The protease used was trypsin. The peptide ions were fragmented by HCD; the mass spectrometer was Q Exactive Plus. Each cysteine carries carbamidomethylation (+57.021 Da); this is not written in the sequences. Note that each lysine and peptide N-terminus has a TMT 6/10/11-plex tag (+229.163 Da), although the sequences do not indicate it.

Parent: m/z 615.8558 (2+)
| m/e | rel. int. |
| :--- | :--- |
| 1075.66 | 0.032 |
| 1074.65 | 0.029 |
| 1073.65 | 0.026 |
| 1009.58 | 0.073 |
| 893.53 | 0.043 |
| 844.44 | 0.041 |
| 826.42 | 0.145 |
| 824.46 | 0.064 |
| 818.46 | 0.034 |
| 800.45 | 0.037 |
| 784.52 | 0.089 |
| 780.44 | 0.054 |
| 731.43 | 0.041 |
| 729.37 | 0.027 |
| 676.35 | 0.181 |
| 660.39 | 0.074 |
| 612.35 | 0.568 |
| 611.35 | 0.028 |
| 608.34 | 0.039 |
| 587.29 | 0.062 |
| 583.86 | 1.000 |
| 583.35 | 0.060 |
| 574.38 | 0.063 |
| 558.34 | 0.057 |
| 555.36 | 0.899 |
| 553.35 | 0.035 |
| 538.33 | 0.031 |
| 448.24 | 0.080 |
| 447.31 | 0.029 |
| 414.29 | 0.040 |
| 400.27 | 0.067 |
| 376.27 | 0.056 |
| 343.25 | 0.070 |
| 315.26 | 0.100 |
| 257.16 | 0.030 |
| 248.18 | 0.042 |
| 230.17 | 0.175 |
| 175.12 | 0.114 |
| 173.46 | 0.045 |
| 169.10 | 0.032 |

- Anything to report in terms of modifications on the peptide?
  Yes: oxidation on M3.

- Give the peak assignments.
  y(1)+ 175.12; y(5)+ 555.36; b(1)+ 343.25; b(2)+ 414.29; b(4)+ 676.35; b(6)+ 844.44; y(2)-NH3+ 257.16; y(5)-NH3+ 538.33; y(8)-CH4SO+ 824.46; b(4)-CH4SO+ 612.35; b(6)-CH4SO+ 780.44; b(7)-CH4SO+ 893.53; a(1)+ 315.26; parent-CH4SO++ 583.86; whole tag 230.17

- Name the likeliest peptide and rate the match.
  IAM(+15.99)DPALVR (99%)

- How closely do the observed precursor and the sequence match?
  The deviation from the calculated m/z of 615.8575 is -2.8 ppm.

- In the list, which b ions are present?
  b1, b2, b4 and b6.